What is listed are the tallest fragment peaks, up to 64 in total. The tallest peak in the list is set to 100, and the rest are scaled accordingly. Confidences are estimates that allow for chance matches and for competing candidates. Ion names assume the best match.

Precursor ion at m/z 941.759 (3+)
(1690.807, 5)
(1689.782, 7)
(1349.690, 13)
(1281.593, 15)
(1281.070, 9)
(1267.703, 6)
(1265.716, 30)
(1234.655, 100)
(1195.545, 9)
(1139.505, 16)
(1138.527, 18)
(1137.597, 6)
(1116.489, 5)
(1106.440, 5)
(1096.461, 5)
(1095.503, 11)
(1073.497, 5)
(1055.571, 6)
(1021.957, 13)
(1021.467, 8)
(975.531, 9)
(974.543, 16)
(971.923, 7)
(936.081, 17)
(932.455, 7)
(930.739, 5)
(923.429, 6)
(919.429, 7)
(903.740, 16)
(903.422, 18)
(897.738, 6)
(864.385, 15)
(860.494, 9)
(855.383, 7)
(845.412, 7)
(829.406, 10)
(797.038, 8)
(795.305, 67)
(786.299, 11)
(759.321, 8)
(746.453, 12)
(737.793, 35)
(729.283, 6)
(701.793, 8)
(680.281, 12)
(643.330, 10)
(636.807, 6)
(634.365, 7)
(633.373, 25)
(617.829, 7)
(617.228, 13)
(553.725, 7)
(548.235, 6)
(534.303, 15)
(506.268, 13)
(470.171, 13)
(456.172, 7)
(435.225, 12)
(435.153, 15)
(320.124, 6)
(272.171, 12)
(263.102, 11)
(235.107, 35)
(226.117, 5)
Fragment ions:
y2 +PR	272.171
y4 +VY	534.303
y5 +V	633.373
y6 +L	746.453
y7 +N	860.494
y8 +N	974.543
y9 +Y	1137.597
y10 +P	1234.655
y10^2	617.829
y11 +D	1349.690
y14^2 +PQD[Cation:K]	864.385
y17^2 +TNV	1021.467
y19^2 +SF	1138.527
y22^2 +GDL	1281.070
y23^3 +F	903.422
b2 +DF	263.102
b3 +G	320.124
b4 +D	435.153
b5 +L	548.235
y14-H2O^2	855.383
a2	235.107
precursor-NH3^3	936.081
internal PQ	226.117
Sequences that fit: {"DFGDLSFTNVPQDDPYNNLVVYPR with a potassium ion in place of a proton (+37.956 Da) (unlocalised)": "90%"}
Source protein: Arginase-2, mitochondrial (Arg2, O08691) | Protein positions: 67-90 | Species: Mus musculus | Observed mass: 2822.255 Da

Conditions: Material from Mus musculus was analysed. Sample details: strain: C57BL/6; material: jejunum enterocytes. The proteins were cleaved with trypsin. Frag. method: HCD.